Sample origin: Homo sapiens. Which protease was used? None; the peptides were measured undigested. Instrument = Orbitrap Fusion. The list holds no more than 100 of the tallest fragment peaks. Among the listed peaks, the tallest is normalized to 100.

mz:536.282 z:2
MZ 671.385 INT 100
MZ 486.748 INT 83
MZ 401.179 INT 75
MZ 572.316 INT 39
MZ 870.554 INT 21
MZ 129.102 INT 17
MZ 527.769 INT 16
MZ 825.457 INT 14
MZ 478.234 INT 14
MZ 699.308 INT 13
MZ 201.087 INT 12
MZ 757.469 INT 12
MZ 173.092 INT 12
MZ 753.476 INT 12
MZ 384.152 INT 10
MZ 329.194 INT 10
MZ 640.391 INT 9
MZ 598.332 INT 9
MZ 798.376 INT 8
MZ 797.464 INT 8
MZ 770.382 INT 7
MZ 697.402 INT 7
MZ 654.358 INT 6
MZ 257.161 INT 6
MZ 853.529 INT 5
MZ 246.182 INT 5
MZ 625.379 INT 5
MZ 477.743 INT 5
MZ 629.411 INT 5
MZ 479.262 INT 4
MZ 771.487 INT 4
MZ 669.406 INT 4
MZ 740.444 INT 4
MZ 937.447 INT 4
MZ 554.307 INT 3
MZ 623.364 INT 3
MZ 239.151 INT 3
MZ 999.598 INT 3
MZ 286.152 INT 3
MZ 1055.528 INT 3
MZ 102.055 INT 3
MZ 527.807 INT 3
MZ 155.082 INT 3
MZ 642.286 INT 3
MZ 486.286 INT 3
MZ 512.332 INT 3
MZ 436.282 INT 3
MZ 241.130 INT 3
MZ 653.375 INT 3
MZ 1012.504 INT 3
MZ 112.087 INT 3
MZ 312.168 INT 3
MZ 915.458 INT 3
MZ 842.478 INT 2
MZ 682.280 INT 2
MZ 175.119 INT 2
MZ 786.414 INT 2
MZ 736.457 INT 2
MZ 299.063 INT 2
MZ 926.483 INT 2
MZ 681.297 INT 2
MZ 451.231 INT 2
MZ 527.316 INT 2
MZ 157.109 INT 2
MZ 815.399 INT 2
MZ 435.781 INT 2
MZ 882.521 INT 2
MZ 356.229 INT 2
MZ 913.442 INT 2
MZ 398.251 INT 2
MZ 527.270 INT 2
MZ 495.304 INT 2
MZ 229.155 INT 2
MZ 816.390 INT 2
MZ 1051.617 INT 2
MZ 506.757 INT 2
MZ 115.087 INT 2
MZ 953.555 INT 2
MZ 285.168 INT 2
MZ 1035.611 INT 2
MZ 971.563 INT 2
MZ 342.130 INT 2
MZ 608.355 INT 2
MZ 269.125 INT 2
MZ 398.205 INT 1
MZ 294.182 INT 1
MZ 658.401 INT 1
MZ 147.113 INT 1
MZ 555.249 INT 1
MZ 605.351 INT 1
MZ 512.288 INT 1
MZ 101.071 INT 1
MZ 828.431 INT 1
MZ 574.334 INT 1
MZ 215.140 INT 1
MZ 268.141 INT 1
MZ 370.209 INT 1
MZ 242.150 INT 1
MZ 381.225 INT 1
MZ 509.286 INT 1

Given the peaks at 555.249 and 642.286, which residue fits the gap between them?
Gap: 87.037 | Match: serine (S) | Residue mass: 87.032

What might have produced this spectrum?
REDPGSGVRV, near certain, 99%

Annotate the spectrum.
y7 = 671.385, b3 = 401.179, prec-NH3++ = 527.769, b7 = 699.308, b3-NH3 = 384.152, b8 = 798.376, a8 = 770.382, y7-NH3 = 654.358, y2-NH3 = 257.161, b9++ = 477.743, b9-NH3 = 937.447, int PGSGVR = 554.307, b2 = 286.152, immonium E = 102.055, b6 = 642.286, y7-H2O = 653.375, immonium R-NH3 = 112.087, y9 = 915.458, b7-NH3 = 682.280, y8 = 786.414, b7-H2O = 681.297, y3-NH3 = 356.229, int EDP = 342.130, b2-NH3 = 269.125, int PGSGV = 398.205, b5 = 555.249, y6 = 574.334, b2-H2O = 268.141

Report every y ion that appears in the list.
y6, y7, y8 and y9.

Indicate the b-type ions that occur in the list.
b2, b3, b5, b6, b7, b8 and b9.

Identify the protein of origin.
Uncharacterized protein KIAA1671 (KIAA1671, Q9BY89), residues 1353 to 1362.

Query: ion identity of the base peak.
The identity of the m/z 671.385 peak is y7: the last 7 residues (PGSGVRV), charge 1+.